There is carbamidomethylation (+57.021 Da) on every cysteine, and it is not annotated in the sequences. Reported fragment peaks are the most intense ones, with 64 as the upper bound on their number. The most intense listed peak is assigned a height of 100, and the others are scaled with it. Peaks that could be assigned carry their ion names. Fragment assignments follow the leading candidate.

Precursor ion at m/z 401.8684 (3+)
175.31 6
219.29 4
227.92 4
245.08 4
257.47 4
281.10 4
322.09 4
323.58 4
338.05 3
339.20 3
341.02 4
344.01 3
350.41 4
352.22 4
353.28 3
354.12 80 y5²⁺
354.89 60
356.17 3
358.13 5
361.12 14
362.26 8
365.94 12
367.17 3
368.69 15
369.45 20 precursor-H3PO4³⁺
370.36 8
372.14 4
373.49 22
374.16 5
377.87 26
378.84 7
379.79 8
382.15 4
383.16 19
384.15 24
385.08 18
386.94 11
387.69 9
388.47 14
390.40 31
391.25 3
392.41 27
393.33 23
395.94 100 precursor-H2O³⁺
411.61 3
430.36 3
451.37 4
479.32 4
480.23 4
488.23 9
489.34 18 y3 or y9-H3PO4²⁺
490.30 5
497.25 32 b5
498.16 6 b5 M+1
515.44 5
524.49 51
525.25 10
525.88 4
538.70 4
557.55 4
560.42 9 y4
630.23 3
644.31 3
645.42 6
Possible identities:
1. QLLAAFAS(+79.97)FR (prob. 80%)
Measured neutral mass: 1202.583 Da

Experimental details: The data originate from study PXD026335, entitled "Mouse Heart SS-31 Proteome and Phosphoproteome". In terms of species, the sample is from Mus musculus. Experimental condition: material: heart; extract: phosphopeptide enrichment (Fe-IMAC); method: LTQ Orbitrap Velos, CID ion trap MS/MS. Digest: trypsin. Frag. method: CID. Fragment masses are of low resolution, good to about 0.5 m/z.